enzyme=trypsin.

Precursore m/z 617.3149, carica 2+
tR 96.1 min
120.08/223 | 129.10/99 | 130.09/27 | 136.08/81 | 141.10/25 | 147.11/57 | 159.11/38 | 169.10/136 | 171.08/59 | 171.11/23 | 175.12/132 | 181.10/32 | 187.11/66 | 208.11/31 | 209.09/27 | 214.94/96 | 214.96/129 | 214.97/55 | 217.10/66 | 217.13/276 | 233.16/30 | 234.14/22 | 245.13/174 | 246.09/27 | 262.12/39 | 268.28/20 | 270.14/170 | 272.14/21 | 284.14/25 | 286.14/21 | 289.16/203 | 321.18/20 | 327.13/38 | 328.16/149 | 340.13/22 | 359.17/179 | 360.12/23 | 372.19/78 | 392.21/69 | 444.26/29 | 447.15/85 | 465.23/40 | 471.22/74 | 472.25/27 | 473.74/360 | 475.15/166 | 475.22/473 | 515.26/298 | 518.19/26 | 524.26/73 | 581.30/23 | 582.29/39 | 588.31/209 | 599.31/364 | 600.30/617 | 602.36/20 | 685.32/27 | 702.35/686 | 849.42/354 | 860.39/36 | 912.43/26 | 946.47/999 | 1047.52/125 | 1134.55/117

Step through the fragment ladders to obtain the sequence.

The precursor is at m/z 617.3149, its charge is 2+, and its neutral mass is 1232.615 Da.

y series, reading in from the C-terminus, initial value water plus a proton (19.018):
y1 175.12: +156.10 = R
y? 475.22: +300.10 = residues not identified by this step
y? 588.31: +113.09 = L/I
y? 702.35: +114.04 = N
y? 849.42: +147.07 = F
y? 946.47: +97.05 = P
y? 1047.52: +101.05 = T
y? 1134.55: +87.03 = S
Spacing between the final y ion and MH+: 99.07 = V

Reading, N- to C-terminus: VSTPFNL{300.10}R (unresolved stretches are given as masses). L stands for leucine or isoleucine, which have the same mass.

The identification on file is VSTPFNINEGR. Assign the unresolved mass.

300.10 Da is NEG, whose residues add up to 300.107.
Calculated mass 1232.615 Da; observed 1232.615 Da.

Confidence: 0.99
What each peak is: imm F (120.08), a(2) (159.11), b(2)-H2O (169.10), y(1) (175.12), b(2) (187.11), int. PF-CO (217.13), int. PF (245.13), int. FN (262.12), b(3)-H2O (270.14), int. STP (286.14), int. PFN (359.17), y(8)-NH3++ (465.23), int. NINE (471.22), int. PFNI (472.25), y(8)++ (473.74), y(4) (475.22), y(9)-H2O++ (515.26), y(9)++ (524.26), y(5) (588.31), y(6)-NH3 (685.32), y(6) (702.35), y(7) (849.42), y(8) (946.47), y(9) (1047.52), y(10) (1134.55)